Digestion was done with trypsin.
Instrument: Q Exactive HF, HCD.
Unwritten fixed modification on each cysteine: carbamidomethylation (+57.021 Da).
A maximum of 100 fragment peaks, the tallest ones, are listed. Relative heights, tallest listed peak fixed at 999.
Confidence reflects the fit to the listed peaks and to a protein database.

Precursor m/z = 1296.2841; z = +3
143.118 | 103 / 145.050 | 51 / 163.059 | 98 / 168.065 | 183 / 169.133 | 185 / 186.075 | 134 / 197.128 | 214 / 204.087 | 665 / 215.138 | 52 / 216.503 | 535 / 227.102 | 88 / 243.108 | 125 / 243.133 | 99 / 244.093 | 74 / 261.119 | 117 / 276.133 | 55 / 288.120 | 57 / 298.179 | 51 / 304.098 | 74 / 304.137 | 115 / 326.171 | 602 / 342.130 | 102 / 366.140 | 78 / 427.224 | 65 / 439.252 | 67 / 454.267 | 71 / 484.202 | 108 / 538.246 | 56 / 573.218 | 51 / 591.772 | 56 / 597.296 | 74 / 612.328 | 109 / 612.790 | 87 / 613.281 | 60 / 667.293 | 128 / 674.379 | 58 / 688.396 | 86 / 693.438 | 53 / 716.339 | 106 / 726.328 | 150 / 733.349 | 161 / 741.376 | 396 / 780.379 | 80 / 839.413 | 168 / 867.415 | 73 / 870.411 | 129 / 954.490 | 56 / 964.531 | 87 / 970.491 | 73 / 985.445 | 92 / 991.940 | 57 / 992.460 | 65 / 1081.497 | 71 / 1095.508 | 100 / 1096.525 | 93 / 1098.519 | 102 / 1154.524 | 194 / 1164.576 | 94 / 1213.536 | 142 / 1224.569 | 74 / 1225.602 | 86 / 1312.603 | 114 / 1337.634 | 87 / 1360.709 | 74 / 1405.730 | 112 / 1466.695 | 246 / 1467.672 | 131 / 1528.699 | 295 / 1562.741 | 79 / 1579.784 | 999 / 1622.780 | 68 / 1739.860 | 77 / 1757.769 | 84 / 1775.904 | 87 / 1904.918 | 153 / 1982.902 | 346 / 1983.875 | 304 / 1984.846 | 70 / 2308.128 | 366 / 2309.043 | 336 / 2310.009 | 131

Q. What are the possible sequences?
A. {"TGEKPVEPEQELEIPVEPEDISEVDLDHPDLFQN": 0.99}

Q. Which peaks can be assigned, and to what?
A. 261.119 (y2), 733.349 (y6), 870.411 (y7), 985.445 (y8), 1098.519 (y9), 1213.536 (y10), 1312.603 (y11), 1528.699 (y13), 1982.902 (y17), 991.940 (y17^2), 1154.524 (y20^2), 288.120 (b3), 612.328 (b6), 741.376 (b7), 1224.569 (b11), 612.790 (b11^2), 1337.634 (b12), 1466.695 (b13), 1579.784 (b14), 1775.904 (b16), 1904.918 (b17), 243.108 (y2-H2O), 244.093 (y2-NH3), 716.339 (y6-NH3), 1081.497 (y9-NH3), 1562.741 (b14-NH3), 326.171 (PVE internal), 342.130 (PED internal), 439.252 (EIPV internal), 454.267 (EKPV internal), 484.202 (EPEQ internal), 667.293 (PVEPED internal), 726.328 (PEQELE internal)

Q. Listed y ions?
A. y2, y6, y7, y8, y9, y10, y11, y13, y17 and y20.

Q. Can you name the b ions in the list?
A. b3, b6, b7, b11, b12, b13, b14, b16 and b17.

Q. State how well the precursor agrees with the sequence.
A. The m/z calculates to 1296.2846, so the error is -0.4 ppm.